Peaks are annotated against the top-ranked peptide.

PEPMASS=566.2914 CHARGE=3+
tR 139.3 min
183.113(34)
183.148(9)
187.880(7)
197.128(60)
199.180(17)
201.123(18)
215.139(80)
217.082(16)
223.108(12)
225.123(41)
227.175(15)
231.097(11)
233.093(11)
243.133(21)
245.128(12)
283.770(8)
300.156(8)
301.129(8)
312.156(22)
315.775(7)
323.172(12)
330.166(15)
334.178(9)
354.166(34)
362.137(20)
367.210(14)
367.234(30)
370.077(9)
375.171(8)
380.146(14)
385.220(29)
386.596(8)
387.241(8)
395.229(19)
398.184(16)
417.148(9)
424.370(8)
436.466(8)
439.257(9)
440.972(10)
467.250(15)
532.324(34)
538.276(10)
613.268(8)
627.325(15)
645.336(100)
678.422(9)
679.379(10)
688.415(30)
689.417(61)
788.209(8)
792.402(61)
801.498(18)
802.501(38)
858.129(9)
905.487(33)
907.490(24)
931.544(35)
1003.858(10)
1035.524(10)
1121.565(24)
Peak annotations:
645.34 → y5
215.14 → a2
792.40 → y6
225.12 → b2-H2O
905.49 → y7
385.22 → y3
1121.57 → y9
243.13 → b2
362.14 → internal YSE-H2O
395.23 → b4-H2O
398.18 → internal PYH
627.33 → y5-H2O
380.15 → internal YSE
367.21 → y3-H2O
323.17 → y5++
334.18 → internal GIY
300.16 → b3
Candidate: EIGIYSEIFPYHTK (confidence 99%)
Modified residues: none | Chemical formula: C81H117N17O23 | Calculated mass: 1695.8508 Da | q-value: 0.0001 | Observed mass: 1695.852 Da | Order taken from the database: E1-I2, I4-Y5, S6-E7, P10-Y11, H12-K14
Likely co-fragmented peptide: VTEIGVPFLR [z=2] - b2 201.12, b3 330.17, y4 532.32, y6 688.42, y7 801.50

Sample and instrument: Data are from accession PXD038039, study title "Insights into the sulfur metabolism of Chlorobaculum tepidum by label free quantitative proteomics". The sample was prepared from Chlorobaculum tepidum TLS. Digestion protease: trypsin. Fragmented using HCD.